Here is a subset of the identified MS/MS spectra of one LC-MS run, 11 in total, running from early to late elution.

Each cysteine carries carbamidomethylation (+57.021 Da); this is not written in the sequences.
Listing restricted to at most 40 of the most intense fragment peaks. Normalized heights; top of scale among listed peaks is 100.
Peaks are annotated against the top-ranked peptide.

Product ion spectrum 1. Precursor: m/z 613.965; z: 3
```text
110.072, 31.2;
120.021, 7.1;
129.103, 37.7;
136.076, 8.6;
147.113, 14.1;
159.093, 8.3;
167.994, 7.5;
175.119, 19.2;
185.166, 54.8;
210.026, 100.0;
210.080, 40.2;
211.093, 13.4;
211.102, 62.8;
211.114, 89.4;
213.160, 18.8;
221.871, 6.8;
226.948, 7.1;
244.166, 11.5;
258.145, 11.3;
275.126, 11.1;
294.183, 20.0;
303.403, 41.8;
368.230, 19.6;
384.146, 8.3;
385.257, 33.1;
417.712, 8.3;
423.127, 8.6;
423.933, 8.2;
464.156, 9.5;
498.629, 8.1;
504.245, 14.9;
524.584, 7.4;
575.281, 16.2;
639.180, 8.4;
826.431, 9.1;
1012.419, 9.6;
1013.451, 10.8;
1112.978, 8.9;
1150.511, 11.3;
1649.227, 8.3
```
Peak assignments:
* 147.113 = y1
* 504.245 = y5
* 575.281 = y6
* 1013.451 = y9
* 1150.511 = y10
* 213.160 = b2
* 826.431 = b7
* 129.103 = y1-H2O
* 258.145 = y2-H2O
* 185.166 = a2
* 110.072 = imm H
* 159.093 = imm W
Interpretation: VLTTHHHWDHAGGNEK selected as M+1
Assignment confidence: 90%

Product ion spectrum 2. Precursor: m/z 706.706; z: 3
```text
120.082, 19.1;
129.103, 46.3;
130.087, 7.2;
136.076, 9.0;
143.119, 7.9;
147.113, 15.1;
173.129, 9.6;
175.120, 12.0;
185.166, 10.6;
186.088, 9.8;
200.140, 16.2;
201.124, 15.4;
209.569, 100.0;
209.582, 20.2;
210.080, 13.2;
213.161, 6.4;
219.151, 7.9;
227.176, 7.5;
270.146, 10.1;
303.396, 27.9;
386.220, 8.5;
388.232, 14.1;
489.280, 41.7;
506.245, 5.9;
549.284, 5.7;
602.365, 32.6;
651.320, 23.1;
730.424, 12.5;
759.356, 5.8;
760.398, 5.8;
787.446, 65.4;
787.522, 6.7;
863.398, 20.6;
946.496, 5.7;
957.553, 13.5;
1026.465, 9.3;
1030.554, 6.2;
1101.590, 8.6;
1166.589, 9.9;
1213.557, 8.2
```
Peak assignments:
* 175.120 = y1
* 388.232 = y4
* 489.280 = y5
* 602.365 = y6
* 730.424 = y7
* 787.446 = y8
* 957.553 = y10
* 201.124 = b2
* 759.356 = b8
* 270.146 = b3-H2O
* 173.129 = a2
Interpretation: VTSLGGDEVGSGTGIGQITGGVR selected as M+1
Assignment confidence: 90%

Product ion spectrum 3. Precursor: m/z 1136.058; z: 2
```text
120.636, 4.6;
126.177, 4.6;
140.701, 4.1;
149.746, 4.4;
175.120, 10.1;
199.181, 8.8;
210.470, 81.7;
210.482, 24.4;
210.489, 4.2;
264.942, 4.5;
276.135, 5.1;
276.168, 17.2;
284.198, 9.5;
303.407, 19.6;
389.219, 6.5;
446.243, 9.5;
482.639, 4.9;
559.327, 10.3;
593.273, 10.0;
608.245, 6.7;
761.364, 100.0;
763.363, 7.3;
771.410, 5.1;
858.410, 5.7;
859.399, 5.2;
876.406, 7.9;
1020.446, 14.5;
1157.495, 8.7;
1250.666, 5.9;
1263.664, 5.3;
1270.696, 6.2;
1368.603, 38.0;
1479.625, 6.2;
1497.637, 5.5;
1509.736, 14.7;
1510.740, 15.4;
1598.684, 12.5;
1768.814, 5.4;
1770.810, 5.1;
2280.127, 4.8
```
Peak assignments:
* 175.120 = y1
* 276.168 = y2
* 593.273 = y5
* 761.364 = y7
* 1020.446 = y10
* 1157.495 = y11
* 1368.603 = y13
* 1497.637 = y14
* 1598.684 = y15
* 1768.814 = y17
* 284.198 = b3
* 559.327 = b6
* 1250.666 = b12
* 1509.736 = b15
* 1479.625 = y14-H2O
* 199.181 = a2
* 276.135 = int GAF
* 389.219 = int IGAF
* 608.245 = int PNHGSD
* 1510.740 = b15 13C
Interpretation: LIGAFGLTEPNHGSDPAGMETR selected as M+1
Assignment confidence: 99%

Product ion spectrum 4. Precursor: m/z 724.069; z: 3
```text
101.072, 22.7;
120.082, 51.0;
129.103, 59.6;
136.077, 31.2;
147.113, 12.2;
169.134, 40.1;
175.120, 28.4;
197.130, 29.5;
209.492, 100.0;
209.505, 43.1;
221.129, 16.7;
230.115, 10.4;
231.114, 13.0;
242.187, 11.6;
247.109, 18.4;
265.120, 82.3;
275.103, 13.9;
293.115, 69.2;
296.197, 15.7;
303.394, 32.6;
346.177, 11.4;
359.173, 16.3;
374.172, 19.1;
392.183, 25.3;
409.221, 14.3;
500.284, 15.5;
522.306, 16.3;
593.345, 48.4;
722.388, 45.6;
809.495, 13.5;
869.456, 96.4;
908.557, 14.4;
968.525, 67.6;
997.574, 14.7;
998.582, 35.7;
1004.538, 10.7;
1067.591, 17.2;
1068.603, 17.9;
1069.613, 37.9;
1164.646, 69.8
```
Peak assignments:
* 175.120 = y1
* 409.221 = y3
* 522.306 = y4
* 593.345 = y5
* 722.388 = y6
* 869.456 = y7
* 968.525 = y8
* 1067.591 = y9
* 1164.646 = y10
* 293.115 = b2
* 392.183 = b3
* 1004.538 = b8
* 275.103 = b2-H2O
* 374.172 = b3-H2O
* 265.120 = a2
* 169.134 = int PV-CO
* 197.130 = int PV
* 242.187 = int LK
* 296.197 = int PVV
* 500.284 = int KENK
* 120.082 = imm F
* 136.077 = imm Y
* 1068.603 = y9 13C
* 1069.613 = y9 13C2
Interpretation: EYVLKENKPVVFEALAYR selected as M+2
Assignment confidence: 99%

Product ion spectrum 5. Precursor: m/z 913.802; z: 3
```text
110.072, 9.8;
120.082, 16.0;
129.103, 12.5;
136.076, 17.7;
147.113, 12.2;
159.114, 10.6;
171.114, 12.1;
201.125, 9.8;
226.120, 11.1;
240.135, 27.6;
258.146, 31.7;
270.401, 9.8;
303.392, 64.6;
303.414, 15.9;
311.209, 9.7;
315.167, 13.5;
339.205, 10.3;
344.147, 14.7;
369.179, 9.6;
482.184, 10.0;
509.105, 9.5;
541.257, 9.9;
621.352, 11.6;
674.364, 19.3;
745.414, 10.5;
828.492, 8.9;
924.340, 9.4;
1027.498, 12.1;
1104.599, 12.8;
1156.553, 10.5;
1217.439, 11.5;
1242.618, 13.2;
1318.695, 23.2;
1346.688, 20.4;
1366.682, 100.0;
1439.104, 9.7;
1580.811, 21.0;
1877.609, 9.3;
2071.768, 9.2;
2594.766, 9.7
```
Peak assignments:
* 621.352 = y5
* 1027.498 = y8
* 1156.553 = y9
* 1366.682 = y11
* 1580.811 = y13
* 171.114 = b2
* 258.146 = b3
* 240.135 = b3-H2O
* 339.205 = b4-H2O
* 315.167 = int GSVA
* 120.082 = imm F
* 136.076 = imm Y
Interpretation: LGSVAESTQDGITLPLEEYNGNKFR selected as M+1
Assignment confidence: 90%

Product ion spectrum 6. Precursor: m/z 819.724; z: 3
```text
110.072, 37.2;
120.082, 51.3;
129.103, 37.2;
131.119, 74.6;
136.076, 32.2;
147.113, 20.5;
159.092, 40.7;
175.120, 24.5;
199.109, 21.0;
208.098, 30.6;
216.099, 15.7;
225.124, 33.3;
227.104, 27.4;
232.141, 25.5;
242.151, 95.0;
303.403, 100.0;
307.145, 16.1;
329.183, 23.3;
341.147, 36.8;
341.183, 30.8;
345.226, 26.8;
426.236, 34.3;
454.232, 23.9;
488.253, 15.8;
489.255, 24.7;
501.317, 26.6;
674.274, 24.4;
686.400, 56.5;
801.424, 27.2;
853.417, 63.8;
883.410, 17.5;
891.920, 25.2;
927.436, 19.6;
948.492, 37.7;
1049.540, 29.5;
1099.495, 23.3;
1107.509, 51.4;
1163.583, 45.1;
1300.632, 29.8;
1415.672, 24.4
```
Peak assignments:
* 175.120 = y1
* 232.141 = y2
* 345.226 = y3
* 501.317 = y5
* 686.400 = y7
* 801.424 = y8
* 948.492 = y9
* 1049.540 = y10
* 1163.583 = y11
* 1415.672 = y13
* 891.920 = y16++
* 927.436 = y17++
* 1107.509 = y20++
* 242.151 = b2
* 329.183 = b3
* 883.410 = y16-NH3++
* 225.124 = b2-NH3
* 216.099 = int QS
* 110.072 = imm H
* 120.082 = imm F
* 136.076 = imm Y
* 159.092 = imm W
Interpretation: IQSSWAGFYDHNTFDANGVIGR selected as M+2
Assignment confidence: 99%

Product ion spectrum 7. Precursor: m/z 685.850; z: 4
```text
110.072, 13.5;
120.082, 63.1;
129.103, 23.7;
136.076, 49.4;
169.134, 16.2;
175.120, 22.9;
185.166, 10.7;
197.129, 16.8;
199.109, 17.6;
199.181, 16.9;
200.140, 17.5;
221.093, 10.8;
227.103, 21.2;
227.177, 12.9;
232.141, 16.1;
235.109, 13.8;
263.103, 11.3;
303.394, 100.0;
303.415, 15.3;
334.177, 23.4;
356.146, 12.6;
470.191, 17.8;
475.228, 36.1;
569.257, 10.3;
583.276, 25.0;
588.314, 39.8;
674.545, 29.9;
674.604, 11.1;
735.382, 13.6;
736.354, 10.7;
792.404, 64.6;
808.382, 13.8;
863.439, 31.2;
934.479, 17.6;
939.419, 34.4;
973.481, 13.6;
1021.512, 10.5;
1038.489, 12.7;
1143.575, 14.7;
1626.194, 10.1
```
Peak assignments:
* 175.120 = y1
* 232.141 = y2
* 475.228 = y4
* 588.314 = y5
* 735.382 = y6
* 792.404 = y7
* 863.439 = y8
* 934.479 = y9
* 197.129 = b2
* 569.257 = b5
* 169.134 = a2
* 199.109 = int PE-CO
* 199.181 = int IL-CO
* 221.093 = int GY
* 227.103 = int PE
* 227.177 = int IL
* 235.109 = int YA
* 356.146 = int PEE
* 470.191 = int PEEN
* 583.276 = int PEENI
* 110.072 = imm H
* 120.082 = imm F
* 136.076 = imm Y
Interpretation: VPEENILGTFGHGYKYAAGFLNEGR selected as M+1
Assignment confidence: 90%

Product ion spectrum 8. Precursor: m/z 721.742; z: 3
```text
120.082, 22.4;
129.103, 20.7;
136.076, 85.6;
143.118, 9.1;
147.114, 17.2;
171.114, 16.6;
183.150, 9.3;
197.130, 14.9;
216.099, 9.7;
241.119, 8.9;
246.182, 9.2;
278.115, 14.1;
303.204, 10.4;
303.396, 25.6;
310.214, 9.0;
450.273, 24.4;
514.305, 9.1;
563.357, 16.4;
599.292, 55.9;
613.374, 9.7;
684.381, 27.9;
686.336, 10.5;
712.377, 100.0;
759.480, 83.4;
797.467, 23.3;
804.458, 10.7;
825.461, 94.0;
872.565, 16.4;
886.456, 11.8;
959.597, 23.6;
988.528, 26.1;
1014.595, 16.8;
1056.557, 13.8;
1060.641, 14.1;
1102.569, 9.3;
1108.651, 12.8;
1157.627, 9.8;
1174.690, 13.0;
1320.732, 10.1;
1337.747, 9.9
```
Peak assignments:
* 147.114 = y1
* 246.182 = y2
* 303.204 = y3
* 450.273 = y4
* 563.357 = y5
* 759.480 = y7
* 872.565 = y8
* 959.597 = y9
* 1060.641 = y10
* 1174.690 = y11
* 1337.747 = y12
* 599.292 = b5
* 712.377 = b6
* 825.461 = b7
* 988.528 = b8
* 1102.569 = b9
* 129.103 = y1-H2O
* 1320.732 = y12-NH3
* 684.381 = a6
* 797.467 = a7
* 197.130 = int PV
* 216.099 = int NT
* 278.115 = int YN
* 310.214 = int LPV
* 514.305 = int PVIFG
* 613.374 = int PVIFGV
* 120.082 = imm F
* 136.076 = imm Y
Interpretation: RDNVNIIYNTSLPVIFGVK selected as M+1
Assignment confidence: 99%

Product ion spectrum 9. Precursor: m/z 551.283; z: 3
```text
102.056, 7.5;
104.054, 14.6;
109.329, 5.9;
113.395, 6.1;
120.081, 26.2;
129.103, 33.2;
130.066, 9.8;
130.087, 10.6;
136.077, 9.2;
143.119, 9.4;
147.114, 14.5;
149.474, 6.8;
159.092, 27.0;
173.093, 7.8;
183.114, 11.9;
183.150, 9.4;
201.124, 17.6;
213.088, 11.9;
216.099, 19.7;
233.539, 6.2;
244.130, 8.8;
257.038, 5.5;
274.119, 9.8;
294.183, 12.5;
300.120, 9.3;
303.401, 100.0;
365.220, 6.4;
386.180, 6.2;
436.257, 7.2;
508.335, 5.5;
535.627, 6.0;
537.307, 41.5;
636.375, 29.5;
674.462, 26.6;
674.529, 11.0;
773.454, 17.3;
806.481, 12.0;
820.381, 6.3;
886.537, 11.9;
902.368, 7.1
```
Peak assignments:
* 147.114 = y1
* 294.183 = y2
* 365.220 = y3
* 183.114 = y3++
* 436.257 = y4
* 537.307 = y5
* 636.375 = y6
* 806.481 = y8
* 902.368 = b8
* 129.103 = y1-H2O
* 130.087 = y1-NH3
* 102.056 = a1
* 201.124 = a2
* 173.093 = int TA
* 213.088 = int PD
* 244.130 = int TAA
* 274.119 = int WS
* 300.120 = int SPD
* 104.054 = imm M
* 120.081 = imm F
* 159.092 = imm W
Interpretation: EVWSPDMGLVTAAFK selected as M+1
Assignment confidence: 99%

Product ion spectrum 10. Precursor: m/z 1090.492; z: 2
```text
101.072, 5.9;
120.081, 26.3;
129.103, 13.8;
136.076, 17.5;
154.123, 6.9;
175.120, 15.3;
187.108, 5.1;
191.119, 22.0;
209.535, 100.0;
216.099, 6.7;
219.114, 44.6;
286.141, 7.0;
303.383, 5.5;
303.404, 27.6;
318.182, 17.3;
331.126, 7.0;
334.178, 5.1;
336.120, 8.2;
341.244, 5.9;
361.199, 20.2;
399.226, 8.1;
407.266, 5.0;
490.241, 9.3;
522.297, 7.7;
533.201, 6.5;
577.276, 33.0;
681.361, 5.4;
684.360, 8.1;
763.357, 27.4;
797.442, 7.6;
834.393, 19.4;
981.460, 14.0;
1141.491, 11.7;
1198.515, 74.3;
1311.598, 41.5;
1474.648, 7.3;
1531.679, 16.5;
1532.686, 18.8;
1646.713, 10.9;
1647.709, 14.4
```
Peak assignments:
* 175.120 = y1
* 361.199 = y2
* 490.241 = y3
* 577.276 = y4
* 763.357 = y5
* 834.393 = y6
* 1141.491 = y8
* 1311.598 = y10
* 1474.648 = y11
* 1531.679 = y12
* 1646.713 = y13
* 219.114 = b2
* 318.182 = b3
* 1198.515 = b11
* 191.119 = a2
* 187.108 = int VS
* 216.099 = int SQ
* 331.126 = int SQD
* 334.178 = int FVS
* 336.120 = int DGY
* 101.072 = imm Q
* 120.081 = imm F
* 136.076 = imm Y
* 1532.686 = y12 13C
* 1647.709 = y13 13C
Interpretation: AFVSQDGYLGCFAWSEWR selected as M+1
Assignment confidence: 95%

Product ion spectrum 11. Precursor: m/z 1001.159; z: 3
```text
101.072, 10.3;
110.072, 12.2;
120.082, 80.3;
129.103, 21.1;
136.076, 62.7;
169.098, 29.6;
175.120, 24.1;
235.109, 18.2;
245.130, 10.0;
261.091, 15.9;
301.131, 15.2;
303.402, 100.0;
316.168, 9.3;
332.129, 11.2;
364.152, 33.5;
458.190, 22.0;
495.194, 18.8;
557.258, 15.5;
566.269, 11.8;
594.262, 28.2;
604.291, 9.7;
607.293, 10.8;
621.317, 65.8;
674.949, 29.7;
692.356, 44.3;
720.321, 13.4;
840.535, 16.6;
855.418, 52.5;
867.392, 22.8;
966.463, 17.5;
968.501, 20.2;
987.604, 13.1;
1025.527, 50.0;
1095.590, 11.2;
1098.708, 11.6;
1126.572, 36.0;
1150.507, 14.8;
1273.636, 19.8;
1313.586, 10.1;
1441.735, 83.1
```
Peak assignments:
* 175.120 = y1
* 621.317 = y4
* 692.356 = y5
* 855.418 = y6
* 968.501 = y7
* 1025.527 = y8
* 1126.572 = y9
* 1273.636 = y10
* 1441.735 = y12
* 235.109 = b2
* 364.152 = b3
* 495.194 = b4
* 594.262 = b5
* 1150.507 = b11
* 1313.586 = b12
* 604.291 = y4-NH3
* 566.269 = a5
* 169.098 = int PA
* 261.091 = int EM
* 316.168 = int PAF
* 332.129 = int AEM
* 458.190 = int PTSGD
* 557.258 = int PTSGDV
* 120.082 = imm F
* 136.076 = imm Y
Interpretation: YAEMVPTSGDVYFVPAFTGLYAPYWR selected as M+1
Assignment confidence: 99%

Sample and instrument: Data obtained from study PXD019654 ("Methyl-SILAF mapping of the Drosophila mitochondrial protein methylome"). In terms of species, the sample is from Drosophila melanogaster. Digestion was done with trypsin. Fragmentation used: HCD.